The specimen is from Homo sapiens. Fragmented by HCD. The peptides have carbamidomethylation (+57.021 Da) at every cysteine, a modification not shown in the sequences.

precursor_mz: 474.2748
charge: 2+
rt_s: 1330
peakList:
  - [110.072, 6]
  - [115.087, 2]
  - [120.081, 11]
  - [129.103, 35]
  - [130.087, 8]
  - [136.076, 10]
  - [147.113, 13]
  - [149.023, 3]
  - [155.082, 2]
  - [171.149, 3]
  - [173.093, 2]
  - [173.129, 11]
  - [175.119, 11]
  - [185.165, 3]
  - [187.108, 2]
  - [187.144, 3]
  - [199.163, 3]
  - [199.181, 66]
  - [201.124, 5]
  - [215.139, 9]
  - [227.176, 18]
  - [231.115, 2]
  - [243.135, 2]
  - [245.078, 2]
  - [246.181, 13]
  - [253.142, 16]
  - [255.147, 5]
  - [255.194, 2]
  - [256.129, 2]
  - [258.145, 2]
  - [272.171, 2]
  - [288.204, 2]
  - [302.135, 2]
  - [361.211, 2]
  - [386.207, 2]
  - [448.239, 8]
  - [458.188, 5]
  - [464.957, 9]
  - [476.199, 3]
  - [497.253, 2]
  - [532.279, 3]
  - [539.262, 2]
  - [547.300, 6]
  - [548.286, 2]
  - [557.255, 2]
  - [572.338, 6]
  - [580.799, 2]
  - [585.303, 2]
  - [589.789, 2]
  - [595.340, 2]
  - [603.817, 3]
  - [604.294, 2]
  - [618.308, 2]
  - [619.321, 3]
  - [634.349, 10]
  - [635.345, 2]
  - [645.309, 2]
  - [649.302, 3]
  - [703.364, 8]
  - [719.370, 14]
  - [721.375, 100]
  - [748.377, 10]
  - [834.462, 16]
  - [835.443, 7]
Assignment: IISSVSDVK
Certainty: 0.99
Molecular formula: C41H74N10O15; Monoisotopic mass: 946.5335 Da; Error: +1.6 ppm; Intensity explained: 62%; Taxon: Homo sapiens; Precursor neutral mass: 946.535 Da; Order taken from the database: none
What each peak is: 147.113 = y1, 246.181 = y2, 361.211 = y3, 448.239 = y4, 547.300 = y5, 634.349 = y6, 721.375 = y7, 834.462 = y8, 227.176 = b2, 129.103 = y1-18, 130.087 = y1-17, 703.364 = y7-18, 199.181 = a2, 173.129 = internal IS-28, 187.108 = internal SV, 201.124 = internal IS, 302.135 = internal VSD